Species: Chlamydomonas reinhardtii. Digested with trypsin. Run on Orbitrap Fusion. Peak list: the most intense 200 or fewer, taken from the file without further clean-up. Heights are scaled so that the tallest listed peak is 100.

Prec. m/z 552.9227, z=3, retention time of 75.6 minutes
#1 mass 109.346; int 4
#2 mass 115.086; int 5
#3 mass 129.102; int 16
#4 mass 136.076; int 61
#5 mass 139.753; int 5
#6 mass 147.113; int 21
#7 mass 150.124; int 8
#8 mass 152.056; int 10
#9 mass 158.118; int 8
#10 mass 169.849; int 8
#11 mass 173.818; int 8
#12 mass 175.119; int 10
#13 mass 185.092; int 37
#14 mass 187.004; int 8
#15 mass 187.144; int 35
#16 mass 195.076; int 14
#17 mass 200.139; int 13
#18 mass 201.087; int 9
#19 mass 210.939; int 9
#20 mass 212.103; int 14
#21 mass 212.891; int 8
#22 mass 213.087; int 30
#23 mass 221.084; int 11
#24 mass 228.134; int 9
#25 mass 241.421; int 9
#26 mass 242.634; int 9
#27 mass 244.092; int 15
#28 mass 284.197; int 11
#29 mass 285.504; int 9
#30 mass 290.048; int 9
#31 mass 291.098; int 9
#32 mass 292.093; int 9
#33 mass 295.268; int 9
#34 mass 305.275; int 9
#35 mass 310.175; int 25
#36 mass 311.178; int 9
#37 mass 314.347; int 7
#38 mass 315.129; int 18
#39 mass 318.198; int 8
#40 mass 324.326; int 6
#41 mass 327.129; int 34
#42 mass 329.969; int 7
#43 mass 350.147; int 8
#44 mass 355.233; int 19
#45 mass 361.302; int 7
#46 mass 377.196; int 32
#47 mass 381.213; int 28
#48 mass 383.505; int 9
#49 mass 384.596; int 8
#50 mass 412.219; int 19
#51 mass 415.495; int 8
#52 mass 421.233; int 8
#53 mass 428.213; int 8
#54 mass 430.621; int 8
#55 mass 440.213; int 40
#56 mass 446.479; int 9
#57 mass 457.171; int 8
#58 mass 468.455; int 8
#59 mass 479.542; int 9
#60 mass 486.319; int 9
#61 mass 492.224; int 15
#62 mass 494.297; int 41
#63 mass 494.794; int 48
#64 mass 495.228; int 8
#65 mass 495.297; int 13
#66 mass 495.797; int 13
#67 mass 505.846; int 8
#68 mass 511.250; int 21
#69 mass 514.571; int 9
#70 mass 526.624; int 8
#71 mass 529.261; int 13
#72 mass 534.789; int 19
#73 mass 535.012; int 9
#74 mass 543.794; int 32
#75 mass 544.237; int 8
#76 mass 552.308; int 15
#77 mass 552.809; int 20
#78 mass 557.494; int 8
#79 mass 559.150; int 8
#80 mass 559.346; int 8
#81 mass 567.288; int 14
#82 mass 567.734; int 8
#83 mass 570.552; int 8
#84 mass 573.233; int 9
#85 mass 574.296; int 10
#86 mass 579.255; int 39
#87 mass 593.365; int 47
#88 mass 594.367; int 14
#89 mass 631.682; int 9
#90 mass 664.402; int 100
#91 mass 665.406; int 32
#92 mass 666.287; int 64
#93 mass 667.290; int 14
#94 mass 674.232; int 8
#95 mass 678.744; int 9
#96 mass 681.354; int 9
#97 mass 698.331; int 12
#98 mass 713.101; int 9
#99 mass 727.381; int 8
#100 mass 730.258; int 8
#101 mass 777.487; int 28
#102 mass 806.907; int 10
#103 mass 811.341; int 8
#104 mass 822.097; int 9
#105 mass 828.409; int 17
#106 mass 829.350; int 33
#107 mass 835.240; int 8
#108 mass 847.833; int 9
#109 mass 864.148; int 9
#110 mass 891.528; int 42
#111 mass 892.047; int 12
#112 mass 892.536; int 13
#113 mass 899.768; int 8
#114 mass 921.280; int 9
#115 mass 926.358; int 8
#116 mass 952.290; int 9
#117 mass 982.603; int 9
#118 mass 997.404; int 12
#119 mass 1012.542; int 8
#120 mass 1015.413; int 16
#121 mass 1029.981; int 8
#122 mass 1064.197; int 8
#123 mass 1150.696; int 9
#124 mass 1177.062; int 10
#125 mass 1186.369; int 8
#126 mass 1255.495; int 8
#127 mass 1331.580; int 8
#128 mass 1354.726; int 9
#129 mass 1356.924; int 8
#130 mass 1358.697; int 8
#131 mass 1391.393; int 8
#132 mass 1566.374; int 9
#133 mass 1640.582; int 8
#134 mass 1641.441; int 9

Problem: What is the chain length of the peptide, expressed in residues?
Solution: It contains 15 residues.

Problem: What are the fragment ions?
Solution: 136.076 [Imm-Y], 175.119 [y1+], 187.144 [a2+], 315.129 [internal NEA], 377.196 [y3+], 428.213 [internal LNEA], 440.213 [b4-H2O+], 492.224 [y4+], 511.250 [b5-H2O+], 529.261 [b5+], 579.255 [y5+], 666.287 [y6+], 667.290 [y6+ isotope], 681.354 [b7-H2O+], 811.341 [y7-H2O+], 828.409 [b8+], 829.350 [y7+], 997.404 [y9-H2O+], 1015.413 [y9+]

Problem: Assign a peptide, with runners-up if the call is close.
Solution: TLNEAIGEYSSDAMR
Chance of being right: 99%

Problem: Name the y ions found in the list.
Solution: y1, y3, y4, y5, y6, y7 and y9.

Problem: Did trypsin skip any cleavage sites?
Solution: No.